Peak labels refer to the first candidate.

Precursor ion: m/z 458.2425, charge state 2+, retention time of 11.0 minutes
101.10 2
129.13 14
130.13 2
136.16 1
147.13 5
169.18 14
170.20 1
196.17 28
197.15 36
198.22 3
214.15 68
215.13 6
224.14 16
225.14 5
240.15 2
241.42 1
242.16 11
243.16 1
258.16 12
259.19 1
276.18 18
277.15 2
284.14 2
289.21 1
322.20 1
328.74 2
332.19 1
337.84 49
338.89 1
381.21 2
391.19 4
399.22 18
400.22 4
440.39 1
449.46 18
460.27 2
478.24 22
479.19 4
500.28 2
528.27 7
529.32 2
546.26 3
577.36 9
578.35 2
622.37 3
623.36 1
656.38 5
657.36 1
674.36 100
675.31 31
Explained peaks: a1 101.10, y1-H2O 129.13, y1 147.13, a2 214.15, b2-H2O 224.14, b2 242.16, y2-H2O 258.16, y2 276.18, y6²⁺ 337.84, y3 391.19, prec-H2O²⁺ 449.46, y4 478.24, y4 isotope 479.19, y5 577.36, y5 isotope 578.35, b6-H2O 622.37, y6-H2O 656.38, y6 674.36, y6 isotope 675.31
Candidates, best first: {"QIPVSDEK": "99%"}
Modified residues: none; Monoisotopic mass: 914.4709 Da; Explained intensity: 72%; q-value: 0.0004; Protein: Nitroreductase (Ccel_2494, B8I657); Location: 21-28; Species: Ruminiclostridium cellulolyticum; Residues whose order the peaks leave open: Q1-I2

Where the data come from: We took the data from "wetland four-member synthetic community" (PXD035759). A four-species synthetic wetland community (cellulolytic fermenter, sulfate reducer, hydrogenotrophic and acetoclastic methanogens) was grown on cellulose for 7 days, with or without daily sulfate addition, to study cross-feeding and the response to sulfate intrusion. The sample: organism: Ruminiclostridium cellulolyticum + Desulfovibrio vulgaris + Methanospirillum hungatei + Methanosaeta concilii; strain: H10 + Hildenborough + JF-1 + GP6; material: cells (quad-culture cell pellet); medium: modified VM medium with 10 g/L cellulose. The protein sample was treated with trypsin for digestion. Which instrument and fragmentation? LTQ Orbitrap Elite and HCD. Fragment tolerance: 0.5 m/z.